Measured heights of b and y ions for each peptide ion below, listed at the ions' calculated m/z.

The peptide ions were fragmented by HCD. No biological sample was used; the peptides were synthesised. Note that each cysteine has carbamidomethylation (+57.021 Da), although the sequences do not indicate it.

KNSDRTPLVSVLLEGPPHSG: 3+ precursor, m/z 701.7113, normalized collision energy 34
223.11,5% (b4^2+);300.13,14% (y3);397.18,35% (y4);400.21,6% (b7^2+);456.75,32% (b8^2+);494.24,100% (y5)
506.28,41% (b9^2+);549.80,82% (b10^2+);551.26,95% (y6);596.32,5% (y12^2+);599.33,47% (b11^2+);601.31,6% (b5)
655.88,28% (b12^2+);680.30,45% (y7);712.42,6% (b13^2+);793.38,54% (y8);906.47,33% (y9);912.49,22% (b8)
930.99,6% (y18^2+);988.02,10% (y19^2+);1005.54,8% (y10);1011.56,17% (b9);1092.57,15% (y11);1098.59,21% (b10)
1197.66,14% (b11);1310.74,8% (b12)

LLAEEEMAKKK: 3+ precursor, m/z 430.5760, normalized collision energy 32
147.11,36% (y1);227.18,29% (b2);275.21,29% (y2);303.19,3% (y5^2+);367.72,4% (y6^2+);403.30,16% (y3)
432.24,20% (y7^2+);474.34,30% (y4);496.76,29% (y8^2+);532.28,100% (y9^2+);588.82,31% (y10^2+);605.38,32% (y5)
734.42,36% (y6);863.47,62% (y7);992.51,22% (y8);1063.55,11% (y9)

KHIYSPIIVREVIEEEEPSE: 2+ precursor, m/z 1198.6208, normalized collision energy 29
235.09,11% (y2);266.16,28% (b2);332.15,65% (y3);379.25,32% (b3);461.19,7% (y4);542.31,17% (b4)
629.34,25% (b5);719.27,2% (y6);774.97,5% (b13^2+);839.48,11% (b7);848.32,4% (y7);904.01,14% (b15^2+)
952.56,3% (b8);968.53,25% (b16^2+);1033.05,100% (b17^2+);1051.63,3% (b9);1081.58,9% (b18^2+);1125.09,10% (b19^2+)
1134.57,29% (y19^2+);1345.61,3% (y11);1444.68,2% (y12);1548.93,2% (b13)

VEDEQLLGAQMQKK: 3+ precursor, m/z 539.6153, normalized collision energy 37
147.11,9% (y1);229.12,24% (b2);275.21,15% (y2);344.15,9% (b3);367.20,2% (y6^2+);395.72,8% (y7^2+)
403.27,11% (y3);452.26,7% (y8^2+);473.19,5% (b4);508.80,3% (y9^2+);534.31,20% (y4);572.83,2% (y10^2+)
601.25,8% (b5);637.35,2% (y11^2+);662.37,12% (y5);694.86,4% (y12^2+);714.33,5% (b6);733.40,13% (y6)
759.39,3% (y13^2+);790.42,100% (y7);903.51,50% (y8);1016.59,19% (y9);1144.65,2% (y10)

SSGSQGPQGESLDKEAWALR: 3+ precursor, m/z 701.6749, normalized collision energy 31
175.07,16% (b2);175.12,7% (y1);232.09,5% (b3);288.20,3% (y2);319.12,7% (b4);359.24,8% (y3)
437.25,4% (y7^2+);447.18,4% (b5);494.76,3% (y8^2+);504.20,2% (b6);545.32,10% (y4);551.31,2% (y9^2+)
594.82,8% (y10^2+);616.36,13% (y5);659.34,4% (y11^2+);687.85,24% (y12^2+);745.40,13% (y6);751.88,6% (y13^2+)
800.41,44% (y14^2+);828.92,100% (y15^2+);873.49,12% (y7);892.95,7% (y16^2+);936.47,7% (y17^2+);964.98,17% (y18^2+)
988.52,11% (y8);1101.61,4% (y9);1188.64,9% (y10);1317.68,2% (y11);1374.70,8% (y12)